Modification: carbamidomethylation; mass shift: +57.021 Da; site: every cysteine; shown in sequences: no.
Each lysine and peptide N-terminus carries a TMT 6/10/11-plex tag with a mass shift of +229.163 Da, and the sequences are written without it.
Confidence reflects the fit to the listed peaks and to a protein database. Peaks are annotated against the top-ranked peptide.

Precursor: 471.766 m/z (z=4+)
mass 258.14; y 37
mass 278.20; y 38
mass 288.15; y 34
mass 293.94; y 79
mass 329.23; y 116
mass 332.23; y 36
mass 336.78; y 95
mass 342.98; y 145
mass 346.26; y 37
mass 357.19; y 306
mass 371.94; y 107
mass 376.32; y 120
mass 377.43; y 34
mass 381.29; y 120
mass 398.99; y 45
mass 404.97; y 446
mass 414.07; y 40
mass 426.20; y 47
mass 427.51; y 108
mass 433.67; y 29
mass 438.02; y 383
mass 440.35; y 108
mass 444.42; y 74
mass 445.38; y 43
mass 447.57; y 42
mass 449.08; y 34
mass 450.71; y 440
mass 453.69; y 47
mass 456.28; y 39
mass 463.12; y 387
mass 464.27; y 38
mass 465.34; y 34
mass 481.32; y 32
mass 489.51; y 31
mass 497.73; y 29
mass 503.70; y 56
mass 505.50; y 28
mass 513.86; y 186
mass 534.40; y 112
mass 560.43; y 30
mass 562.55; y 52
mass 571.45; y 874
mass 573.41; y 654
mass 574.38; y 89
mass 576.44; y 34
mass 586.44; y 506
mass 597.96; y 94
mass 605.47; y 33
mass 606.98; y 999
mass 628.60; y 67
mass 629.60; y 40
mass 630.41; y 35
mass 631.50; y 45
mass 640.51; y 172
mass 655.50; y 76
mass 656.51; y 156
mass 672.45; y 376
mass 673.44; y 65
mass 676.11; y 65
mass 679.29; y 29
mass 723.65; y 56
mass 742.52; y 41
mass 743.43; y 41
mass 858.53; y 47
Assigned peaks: 336.78 b(4)++, 342.98 y(7)+++, 371.94 y(5)++, 376.32 y(1), 377.43 y(1) iso1, 381.29 y(8)+++, 404.97 y(9)+++, 427.51 b(9)+++, 438.02 y(10)+++, 440.35 y(6)++, 444.42 b(2), 513.86 y(7)++, 534.40 y(3), 571.45 y(8)++, 573.41 b(3), 574.38 b(3) iso1, 597.96 y(9)-H2O++, 605.47 y(4), 606.98 y(9)++, 640.51 b(9)++, 656.51 y(10)++, 672.45 b(4), 673.44 b(4) iso1, 742.52 y(5), 743.43 b(5), 858.53 b(6)
Possible sequences:
  LTEVADFHHAASK (confidence 99%)
Molecular formula: C79[13C]8H136N20[15N]2O24; Calculated monoisotopic mass: 1883.0307 Da; Matched intensity: 64%; Bonds covered: 10 of 12; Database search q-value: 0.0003; Source protein: Ectopic P granules protein 5 homolog (EPG5, Q9HCE0); Protein positions: 1356-1368

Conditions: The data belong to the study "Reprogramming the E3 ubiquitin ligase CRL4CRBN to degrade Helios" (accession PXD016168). Sample from Homo sapiens. The sample: run type: fraction series; strain: Jurkat; material: cells; health: T-cell acute lymphoblastic leukemia cell line; time: 4 hours; tmt channels: vehicle (DMSO) x3, ALV1 1 µM, ALV2 1 µM; fraction: 13. Digestion protease: trypsin. Acquisition details: instrument Orbitrap Fusion Lumos, fragmentation CID. The fragment scans are low resolution (about ±0.5 m/z).